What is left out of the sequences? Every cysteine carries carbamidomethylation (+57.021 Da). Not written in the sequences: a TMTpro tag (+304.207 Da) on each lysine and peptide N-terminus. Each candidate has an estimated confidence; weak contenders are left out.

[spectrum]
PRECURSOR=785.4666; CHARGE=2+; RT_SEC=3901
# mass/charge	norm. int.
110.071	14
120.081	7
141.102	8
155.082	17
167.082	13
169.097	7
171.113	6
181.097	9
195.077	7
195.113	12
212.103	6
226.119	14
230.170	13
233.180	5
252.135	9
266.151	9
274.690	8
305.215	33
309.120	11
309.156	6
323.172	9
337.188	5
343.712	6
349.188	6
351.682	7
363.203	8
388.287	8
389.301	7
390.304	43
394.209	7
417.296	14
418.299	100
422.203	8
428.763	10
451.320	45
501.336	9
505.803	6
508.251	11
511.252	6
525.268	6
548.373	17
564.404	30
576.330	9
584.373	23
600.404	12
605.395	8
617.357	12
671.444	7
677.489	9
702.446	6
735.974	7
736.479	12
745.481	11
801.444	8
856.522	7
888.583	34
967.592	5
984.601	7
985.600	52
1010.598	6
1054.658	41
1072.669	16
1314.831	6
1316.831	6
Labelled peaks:
  451.320 y1
  564.404 y2
  677.489 y3
  888.583 y5
  418.299 b1
  1054.658 y7-H3PO4
  584.373 b3-H3PO4
  390.304 a1
  736.479 precursor-H3PO4++
  305.215 intact tag
Best candidate: IPS[Phospho]PNILK, high, 99%
Modified residues: phosphorylation on S3; Error: -0.1 ppm; Share of listed intensity explained: 42%; From protein: Zinc finger protein 318 (ZNF318, Q5VUA4); Protein's organism: Homo sapiens; Precursor neutral mass: 1568.919 Da

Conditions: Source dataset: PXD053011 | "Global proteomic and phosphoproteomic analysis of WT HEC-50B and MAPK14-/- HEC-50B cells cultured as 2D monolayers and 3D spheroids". The biological source of the sample is Homo sapiens. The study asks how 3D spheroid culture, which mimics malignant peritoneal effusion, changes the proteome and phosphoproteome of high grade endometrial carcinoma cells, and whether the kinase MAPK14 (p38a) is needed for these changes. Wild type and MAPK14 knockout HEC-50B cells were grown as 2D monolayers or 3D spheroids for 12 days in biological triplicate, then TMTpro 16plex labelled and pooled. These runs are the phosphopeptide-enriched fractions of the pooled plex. Experimental condition: strain: HEC-50B; material: cells; time: 12 days culture; extract: phosphopeptides (Fe-NTA enrichment); mixed conditions: wild type and MAPK14 knockout, 2D monolayer and 3D spheroid; fraction: 4. Proteins were cut into peptides with trypsin. Note that the data were acquired on Orbitrap Exploris 480 with HCD fragmentation.